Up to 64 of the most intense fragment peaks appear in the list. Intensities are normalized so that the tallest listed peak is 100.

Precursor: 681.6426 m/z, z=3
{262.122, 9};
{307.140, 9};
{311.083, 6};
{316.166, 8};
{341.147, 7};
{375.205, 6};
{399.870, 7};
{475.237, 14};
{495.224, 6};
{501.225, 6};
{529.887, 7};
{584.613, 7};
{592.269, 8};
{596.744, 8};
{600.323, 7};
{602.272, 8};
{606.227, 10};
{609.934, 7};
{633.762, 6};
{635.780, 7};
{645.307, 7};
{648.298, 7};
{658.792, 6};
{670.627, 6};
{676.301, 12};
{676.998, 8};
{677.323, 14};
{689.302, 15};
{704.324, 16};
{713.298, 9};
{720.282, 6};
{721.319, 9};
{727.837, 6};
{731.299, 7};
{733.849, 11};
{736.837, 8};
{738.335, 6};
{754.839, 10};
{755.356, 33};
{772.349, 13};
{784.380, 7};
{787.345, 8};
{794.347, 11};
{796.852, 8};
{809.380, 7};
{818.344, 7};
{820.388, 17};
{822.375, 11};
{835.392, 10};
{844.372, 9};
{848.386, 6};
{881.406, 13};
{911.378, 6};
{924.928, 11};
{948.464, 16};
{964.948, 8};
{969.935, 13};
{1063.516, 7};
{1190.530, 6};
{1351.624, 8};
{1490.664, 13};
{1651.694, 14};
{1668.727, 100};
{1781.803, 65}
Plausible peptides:
#1 NFLC(+57.02)TGGTEDKVEDVAC(+57.02)K: 0.99
Modifications: carbamidomethylation on C4 and carbamidomethylation on C17 | Calculated monoisotopic mass: 2041.9085 Da | Precursor mass error: -1.2 ppm | Bond coverage: 11 of 17
Assigned peaks:
1668.727,y15
1781.803,y16
820.388,y7
948.464,y8
704.324,y13 2+
1651.694,y15-NH3
1490.664,y14-H2O
754.839,y14 2+
307.140,y2
262.122,b2
721.319,y6
592.269,y5
964.948,y17 2+
1063.516,y9
375.205,b3

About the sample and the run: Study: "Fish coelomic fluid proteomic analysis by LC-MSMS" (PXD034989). Protein cleavage by trypsin. MS/MS acquired on timsTOF Pro.